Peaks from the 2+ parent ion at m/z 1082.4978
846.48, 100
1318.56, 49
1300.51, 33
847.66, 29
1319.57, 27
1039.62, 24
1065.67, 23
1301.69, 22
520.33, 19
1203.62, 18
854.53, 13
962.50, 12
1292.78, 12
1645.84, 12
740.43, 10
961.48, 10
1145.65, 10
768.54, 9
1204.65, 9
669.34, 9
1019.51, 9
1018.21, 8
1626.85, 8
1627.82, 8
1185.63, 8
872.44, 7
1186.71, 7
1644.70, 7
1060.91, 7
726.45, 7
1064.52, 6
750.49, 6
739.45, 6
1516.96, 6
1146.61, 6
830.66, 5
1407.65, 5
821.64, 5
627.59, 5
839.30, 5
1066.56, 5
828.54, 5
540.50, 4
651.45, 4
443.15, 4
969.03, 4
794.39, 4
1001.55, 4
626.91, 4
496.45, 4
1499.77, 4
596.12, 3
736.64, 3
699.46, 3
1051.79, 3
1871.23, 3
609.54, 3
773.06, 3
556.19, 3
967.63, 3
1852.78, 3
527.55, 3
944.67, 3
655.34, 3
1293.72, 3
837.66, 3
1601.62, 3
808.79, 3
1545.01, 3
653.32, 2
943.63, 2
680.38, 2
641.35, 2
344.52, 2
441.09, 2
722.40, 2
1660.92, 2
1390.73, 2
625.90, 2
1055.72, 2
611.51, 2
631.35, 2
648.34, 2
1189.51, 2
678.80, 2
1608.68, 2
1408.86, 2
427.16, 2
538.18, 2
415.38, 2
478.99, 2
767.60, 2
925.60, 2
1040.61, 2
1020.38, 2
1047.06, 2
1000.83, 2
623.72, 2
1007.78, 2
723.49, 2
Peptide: EVFEDHDFAIDPTQPEFK
Confidence in the match: 0.99
PTMs: none | Elemental formula: C99H138N22O33 | Error: +0.6 ppm | Share of listed intensity explained: 60% | Cleavages seen: 9 of 17 | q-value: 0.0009 | Protein's organism: Saccharomyces cerevisiae | Precursor neutral mass: 2162.981 Da | Order taken from the database: V2-D5, A9-I10, P12-T13, P15-K18
Peak labels: 520.33 is y4; 648.34 is y5; 846.48 is y7; 961.48 is y8; 1145.65 is y10; 1292.78 is y11; 1407.65 is y12; 773.06 is y13++; 1018.21 is y17++; 872.44 is b7; 1019.51 is b8; 1203.62 is b10; 1318.56 is b11; 1644.70 is b14; 631.35 is y5-NH3; 828.54 is y7-H2O; 1390.73 is y12-NH3; 739.45 is b6-H2O; 854.53 is b7-H2O; 1001.55 is b8-H2O; 1185.63 is b10-H2O; 1300.51 is b11-H2O; 1626.85 is b14-H2O; 1852.78 is b16-H2O; 847.66 is y7 13C; 1020.38 is b8 13C; 1146.61 is y10 13C; 1186.71 is b10-H2O 13C; 1204.65 is b10 13C; 1293.72 is y11 13C; 1301.69 is b11-H2O 13C; 1319.57 is b11 13C

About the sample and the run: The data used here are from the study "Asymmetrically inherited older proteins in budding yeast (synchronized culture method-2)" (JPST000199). Sample source (organism): Saccharomyces cerevisiae. Conditions of this sample: run type: fraction series; material: daughter cells; time: one synchronized cell cycle from virgin G1 cells; fraction: 1. Peptides were generated by digestion with trypsin. The mass spectrometer used for acquisition was LTQ Orbitrap. Low-resolution MS/MS; allow 0.5 m/z on fragment masses.